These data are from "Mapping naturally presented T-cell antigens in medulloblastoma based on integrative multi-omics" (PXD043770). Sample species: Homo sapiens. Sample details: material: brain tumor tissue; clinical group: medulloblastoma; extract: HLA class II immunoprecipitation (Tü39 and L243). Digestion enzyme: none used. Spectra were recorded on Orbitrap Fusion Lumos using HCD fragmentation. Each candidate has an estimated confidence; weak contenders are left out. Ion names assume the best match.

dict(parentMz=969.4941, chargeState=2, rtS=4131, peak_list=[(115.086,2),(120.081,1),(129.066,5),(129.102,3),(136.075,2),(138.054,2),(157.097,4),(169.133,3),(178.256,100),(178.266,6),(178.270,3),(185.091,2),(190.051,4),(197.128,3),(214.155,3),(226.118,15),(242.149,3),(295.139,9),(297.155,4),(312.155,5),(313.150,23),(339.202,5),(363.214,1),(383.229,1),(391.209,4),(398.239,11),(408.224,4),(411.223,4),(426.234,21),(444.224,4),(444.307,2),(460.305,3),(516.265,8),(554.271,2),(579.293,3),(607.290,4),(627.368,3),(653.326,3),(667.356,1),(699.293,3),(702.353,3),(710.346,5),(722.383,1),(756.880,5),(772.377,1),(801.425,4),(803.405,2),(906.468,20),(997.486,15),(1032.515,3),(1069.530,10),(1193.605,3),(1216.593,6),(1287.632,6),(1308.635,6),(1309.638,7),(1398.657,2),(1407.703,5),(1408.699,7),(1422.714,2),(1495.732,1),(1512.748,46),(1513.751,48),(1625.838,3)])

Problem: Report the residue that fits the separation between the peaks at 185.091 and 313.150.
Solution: Gap: 128.059 | Match: glutamine (Q) | Residue mass: 128.059

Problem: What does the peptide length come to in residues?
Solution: Residue count: 18.

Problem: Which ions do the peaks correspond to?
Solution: 516.265 y5, 653.326 y6, 710.346 y7, 906.468 y9, 1069.530 y10, 1216.593 y11, 1287.632 y12, 1512.748 y14, 756.880 y14^2, 1625.838 y15, 185.091 b2, 313.150 b3, 426.234 b4, 722.383 b7, 1032.515 b9, 1422.714 b13, 1398.657 y13-NH3, 1495.732 y14-NH3, 295.139 b3-H2O, 408.224 b4-H2O, 157.097 a2, 398.239 a4, 297.155 internal PQA, 312.155 internal PVD, 339.202 internal PQL, 391.209 internal PVGH, 411.223 internal PVDV, 444.224 internal PQAF, 607.290 internal PQAFY, 120.081 F immonium, 136.075 Y immonium, 1513.751 y14+i

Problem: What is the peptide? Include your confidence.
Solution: SPQLPQAFYPVGHPVDVS (confidence 99%)

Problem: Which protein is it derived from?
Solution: Peptidyl-glycine alpha-amidating monooxygenase (PAM, P19021), residues 262 to 279.

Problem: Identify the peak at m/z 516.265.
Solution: m/z 516.265 = y5; the last 5 residues (PVDVS), charge 1+.